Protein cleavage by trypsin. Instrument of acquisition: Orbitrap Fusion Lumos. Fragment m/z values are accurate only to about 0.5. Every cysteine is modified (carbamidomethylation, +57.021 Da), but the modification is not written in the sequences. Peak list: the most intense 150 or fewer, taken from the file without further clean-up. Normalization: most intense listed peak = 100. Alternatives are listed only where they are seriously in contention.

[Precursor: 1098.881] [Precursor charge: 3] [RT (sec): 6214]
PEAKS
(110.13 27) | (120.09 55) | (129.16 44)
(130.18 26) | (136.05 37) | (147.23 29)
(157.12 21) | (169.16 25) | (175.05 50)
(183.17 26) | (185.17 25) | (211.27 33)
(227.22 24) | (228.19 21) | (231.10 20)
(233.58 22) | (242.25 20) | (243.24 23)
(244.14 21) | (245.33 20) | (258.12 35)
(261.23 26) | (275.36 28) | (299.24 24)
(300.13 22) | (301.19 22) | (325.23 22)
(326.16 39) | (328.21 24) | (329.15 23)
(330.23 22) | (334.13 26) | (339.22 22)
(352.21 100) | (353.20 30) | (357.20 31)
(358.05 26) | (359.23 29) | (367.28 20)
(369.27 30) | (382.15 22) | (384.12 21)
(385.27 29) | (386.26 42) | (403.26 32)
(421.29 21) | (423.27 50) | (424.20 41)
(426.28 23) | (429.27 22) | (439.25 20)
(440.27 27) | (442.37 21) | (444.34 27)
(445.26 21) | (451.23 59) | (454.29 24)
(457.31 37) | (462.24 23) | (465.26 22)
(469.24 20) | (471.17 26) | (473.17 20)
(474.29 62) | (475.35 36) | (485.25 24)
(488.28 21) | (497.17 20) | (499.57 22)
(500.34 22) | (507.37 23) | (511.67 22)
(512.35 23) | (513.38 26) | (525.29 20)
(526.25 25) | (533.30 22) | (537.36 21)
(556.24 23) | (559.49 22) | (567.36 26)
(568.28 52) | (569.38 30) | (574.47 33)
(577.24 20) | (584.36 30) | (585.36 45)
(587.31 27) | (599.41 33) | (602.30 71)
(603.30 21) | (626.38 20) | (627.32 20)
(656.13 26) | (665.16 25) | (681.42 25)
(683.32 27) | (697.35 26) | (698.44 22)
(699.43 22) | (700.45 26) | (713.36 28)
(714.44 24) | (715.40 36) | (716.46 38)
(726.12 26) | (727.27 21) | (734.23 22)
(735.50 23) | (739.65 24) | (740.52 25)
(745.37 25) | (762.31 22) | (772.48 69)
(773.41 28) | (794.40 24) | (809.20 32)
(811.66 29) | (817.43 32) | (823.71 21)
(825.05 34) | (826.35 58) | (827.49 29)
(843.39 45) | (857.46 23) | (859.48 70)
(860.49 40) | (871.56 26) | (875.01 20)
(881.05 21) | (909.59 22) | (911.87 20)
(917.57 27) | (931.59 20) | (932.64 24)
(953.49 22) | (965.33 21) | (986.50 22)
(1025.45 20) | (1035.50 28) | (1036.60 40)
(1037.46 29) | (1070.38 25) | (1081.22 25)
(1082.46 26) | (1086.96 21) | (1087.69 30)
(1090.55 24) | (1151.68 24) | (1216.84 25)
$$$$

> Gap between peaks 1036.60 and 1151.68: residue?
Measured gap 115.08 versus residue mass 115.03: a match to aspartate (D).

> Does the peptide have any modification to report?
Yes. Modification(s): oxidation on M15.

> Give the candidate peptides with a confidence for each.
KVQLDNQPIDFTSFM[+15.9949]ADLENLSGLQAQQK
Certainty: very strong

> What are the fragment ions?
403.26 -> y3; 474.29 -> y4; 602.30 -> y5; 715.40 -> y6; 772.48 -> y7; 859.48 -> y8; 469.24 -> b4; 584.36 -> b5; 826.35 -> b7; 462.24 -> b8^2; 1036.60 -> b9; 1151.68 -> b10; 817.43 -> b14^2; 129.16 -> y1-H2O; 385.27 -> y3-H2O; 339.22 -> b3-NH3; 681.42 -> b6-NH3; 328.21 -> a3; 120.09 -> F immonium; 603.30 -> y5 isotope; 773.41 -> y7 isotope; 827.49 -> b7 isotope; 860.49 -> y8 isotope; 1037.46 -> b9 isotope

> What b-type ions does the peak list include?
b4, b5, b7, b8, b9, b10 and b14.

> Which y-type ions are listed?
y3, y4, y5, y6, y7 and y8.